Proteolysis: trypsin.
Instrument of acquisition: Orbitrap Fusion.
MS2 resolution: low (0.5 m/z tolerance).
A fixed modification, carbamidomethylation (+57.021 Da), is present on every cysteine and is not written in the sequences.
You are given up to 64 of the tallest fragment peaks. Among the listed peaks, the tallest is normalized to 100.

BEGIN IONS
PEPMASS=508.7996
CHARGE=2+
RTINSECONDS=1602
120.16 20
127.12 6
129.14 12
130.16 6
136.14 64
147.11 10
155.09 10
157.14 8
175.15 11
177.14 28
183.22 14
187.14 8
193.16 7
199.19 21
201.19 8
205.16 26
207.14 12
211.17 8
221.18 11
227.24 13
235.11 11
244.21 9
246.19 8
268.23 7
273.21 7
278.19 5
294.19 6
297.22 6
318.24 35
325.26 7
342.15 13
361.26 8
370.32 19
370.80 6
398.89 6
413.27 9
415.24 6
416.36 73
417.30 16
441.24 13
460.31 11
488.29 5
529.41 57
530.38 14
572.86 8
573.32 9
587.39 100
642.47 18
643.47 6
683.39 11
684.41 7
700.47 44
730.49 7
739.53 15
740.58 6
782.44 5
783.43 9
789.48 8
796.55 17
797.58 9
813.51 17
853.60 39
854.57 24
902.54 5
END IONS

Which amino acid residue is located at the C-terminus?
Arginine, R.

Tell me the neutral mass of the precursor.
A neutral mass of 1015.585 Da follows from (m/z − 1.00728) × 2.

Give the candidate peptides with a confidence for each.
- YGGPIIGALR (99%)

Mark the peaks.
416.36: y4, 529.41: y5, 853.60: y9, 854.57: y9 13C, 370.32: y7++, 642.47: y6, 796.55: y8, 417.30: y4 13C, 739.53: y7, 530.38: y5 13C, 221.18: b2, 460.31: a5, 175.15: y1, 797.58: y8 13C, 157.14: y1-H2O, 193.16: a2, 398.89: y8++, 643.47: y6 13C, 740.58: y7 13C, 278.19: b3, 488.29: b5

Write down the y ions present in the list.
y1, y4, y5, y6, y7, y8 and y9.